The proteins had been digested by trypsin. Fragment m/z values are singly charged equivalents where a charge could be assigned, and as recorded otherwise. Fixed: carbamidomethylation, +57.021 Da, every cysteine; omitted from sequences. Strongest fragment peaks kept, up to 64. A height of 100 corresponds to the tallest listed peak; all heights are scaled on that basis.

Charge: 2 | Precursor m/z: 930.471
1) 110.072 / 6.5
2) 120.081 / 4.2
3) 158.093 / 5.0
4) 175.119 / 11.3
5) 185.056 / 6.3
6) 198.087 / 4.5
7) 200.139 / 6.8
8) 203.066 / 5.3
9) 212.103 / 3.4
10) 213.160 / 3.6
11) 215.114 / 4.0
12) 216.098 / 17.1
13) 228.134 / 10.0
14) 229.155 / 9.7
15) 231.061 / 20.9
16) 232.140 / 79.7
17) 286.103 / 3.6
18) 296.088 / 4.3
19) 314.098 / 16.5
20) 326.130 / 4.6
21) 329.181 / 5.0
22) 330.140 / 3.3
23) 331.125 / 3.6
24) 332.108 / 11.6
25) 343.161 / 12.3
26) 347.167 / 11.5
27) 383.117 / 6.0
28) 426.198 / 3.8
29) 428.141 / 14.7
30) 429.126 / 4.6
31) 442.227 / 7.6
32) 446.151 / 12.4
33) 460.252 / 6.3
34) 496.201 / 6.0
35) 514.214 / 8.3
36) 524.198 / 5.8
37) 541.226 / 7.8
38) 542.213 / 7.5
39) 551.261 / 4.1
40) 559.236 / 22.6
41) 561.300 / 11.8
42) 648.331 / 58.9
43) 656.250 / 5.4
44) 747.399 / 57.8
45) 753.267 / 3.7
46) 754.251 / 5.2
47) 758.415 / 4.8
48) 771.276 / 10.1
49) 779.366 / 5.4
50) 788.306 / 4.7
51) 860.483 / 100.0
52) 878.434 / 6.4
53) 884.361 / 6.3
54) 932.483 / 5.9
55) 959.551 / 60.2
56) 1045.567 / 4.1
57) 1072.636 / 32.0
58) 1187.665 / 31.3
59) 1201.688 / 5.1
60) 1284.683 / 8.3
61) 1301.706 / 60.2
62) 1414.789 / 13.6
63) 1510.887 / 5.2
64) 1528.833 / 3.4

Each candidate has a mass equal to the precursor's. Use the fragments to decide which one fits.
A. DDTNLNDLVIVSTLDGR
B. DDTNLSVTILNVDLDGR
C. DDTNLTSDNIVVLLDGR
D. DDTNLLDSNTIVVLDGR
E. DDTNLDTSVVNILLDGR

The answer is A. Matched fragment ions of the b and y series: 19 for A, 11 for B, 11 for C, 11 for D and 11 for E.

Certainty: firm, 99%
Fragment assignments:
175.119 → y_1
232.140 → y_2
347.167 → y_3
460.252 → y_4
561.300 → y_5
648.331 → y_6
747.399 → y_7
860.483 → y_8
959.551 → y_9
1072.636 → y_10
1187.665 → y_11
1301.706 → y_12
1414.789 → y_13
1528.833 → y_14
231.061 → b_2
332.108 → b_3
446.151 → b_4
559.236 → b_5
788.306 → b_7
158.093 → y_1-NH3
215.114 → y_2-NH3
330.140 → y_3-NH3
1284.683 → y_12-NH3
314.098 → b_3-H2O
428.141 → b_4-H2O
429.126 → b_4-NH3
541.226 → b_5-H2O
542.213 → b_5-NH3
656.250 → b_6-NH3
771.276 → b_7-NH3
884.361 → b_8-NH3
203.066 → a_2
198.087 → internal TN-H2O
200.139 → internal NL-CO
213.160 → internal LV
216.098 → internal TN
228.134 → internal NL
329.181 → internal TNL
331.125 → internal DTN
343.161 → internal LND
442.227 → internal NDLV